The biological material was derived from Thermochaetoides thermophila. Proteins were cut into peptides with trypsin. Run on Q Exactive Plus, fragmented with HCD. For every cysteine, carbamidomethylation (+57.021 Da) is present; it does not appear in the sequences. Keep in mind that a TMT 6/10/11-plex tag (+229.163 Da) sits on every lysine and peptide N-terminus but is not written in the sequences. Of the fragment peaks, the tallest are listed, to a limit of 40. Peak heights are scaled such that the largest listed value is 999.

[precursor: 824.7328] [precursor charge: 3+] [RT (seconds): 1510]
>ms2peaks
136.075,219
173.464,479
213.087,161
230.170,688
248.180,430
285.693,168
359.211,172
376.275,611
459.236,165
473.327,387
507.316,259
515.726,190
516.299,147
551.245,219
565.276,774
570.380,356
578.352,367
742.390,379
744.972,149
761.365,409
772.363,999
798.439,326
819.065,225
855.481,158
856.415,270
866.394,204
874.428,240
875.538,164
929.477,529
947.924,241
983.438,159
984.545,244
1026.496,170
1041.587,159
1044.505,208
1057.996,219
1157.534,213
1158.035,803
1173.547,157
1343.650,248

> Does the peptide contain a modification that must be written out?
No, none.

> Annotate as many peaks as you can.
ion	m/z
Y immonium	136.075
internal PD	213.087
cleaved tag	230.170
b1	359.211
y1	376.275
b5(2+)	459.236
y2	507.316
b7(2+)	565.276
y3	578.352
b4	761.365
b11(2+)	772.363
y5	798.439
p-NH3(3+)	819.065
y13(2+)	856.415
b13(2+)	866.394
y6	929.477
b14(2+)	947.924
b15(2+)	983.438
y7-H2O	1026.496
y7	1044.505
y8	1173.547
y10	1343.650

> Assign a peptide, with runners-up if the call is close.
ETWDRPDAVEDMGYAMK (0.99)

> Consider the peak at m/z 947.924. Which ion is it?
m/z 947.924 corresponds to b14(2+), i.e. the first 14 residues (ETWDRPDAVEDMGY), charge 2+.